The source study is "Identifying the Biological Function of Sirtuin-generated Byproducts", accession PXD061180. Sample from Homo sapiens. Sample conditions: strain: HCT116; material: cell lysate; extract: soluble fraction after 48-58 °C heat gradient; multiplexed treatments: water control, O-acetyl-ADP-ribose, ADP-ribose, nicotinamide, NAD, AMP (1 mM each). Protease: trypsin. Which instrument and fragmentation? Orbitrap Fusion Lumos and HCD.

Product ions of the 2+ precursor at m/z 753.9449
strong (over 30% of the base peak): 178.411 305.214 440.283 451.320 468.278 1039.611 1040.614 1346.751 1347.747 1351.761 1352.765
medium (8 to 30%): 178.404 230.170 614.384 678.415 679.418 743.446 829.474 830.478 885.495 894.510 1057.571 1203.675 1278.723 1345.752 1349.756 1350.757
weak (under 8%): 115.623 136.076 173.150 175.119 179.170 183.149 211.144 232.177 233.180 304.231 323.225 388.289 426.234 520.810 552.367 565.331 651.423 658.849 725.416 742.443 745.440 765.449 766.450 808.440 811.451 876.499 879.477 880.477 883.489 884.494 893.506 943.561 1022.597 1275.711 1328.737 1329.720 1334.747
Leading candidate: (tmtpro)-YPLSQYK(tmtpro) - high, 99%
PTMs: a TMTpro tag on the N-terminus and a TMTpro tag on K7
Monoisotopic mass: 1505.8739 Da
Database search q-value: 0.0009
Protein: Phosphatidylinositol 4,5-bisphosphate 3-kinase catalytic subunit alpha isoform (PIK3CA, P42336)
Neutral mass: 1505.875 Da
Residues the ladder does not order: none
Peak assignments: y1 +K(tmtpro) 451.320, y2 +Y 614.384, y3 +Q 742.443, y4 +S 829.474, y6 +PL 1039.611, b1 +(tmtpro)-Y 468.278, b2 +P 565.331, b3 +L 678.415, b4 +S 765.449, b5 +Q 893.506, y3-NH3 725.416, a1 440.283, internal PLSQ 426.234, immonium Y 136.076, whole tag 305.214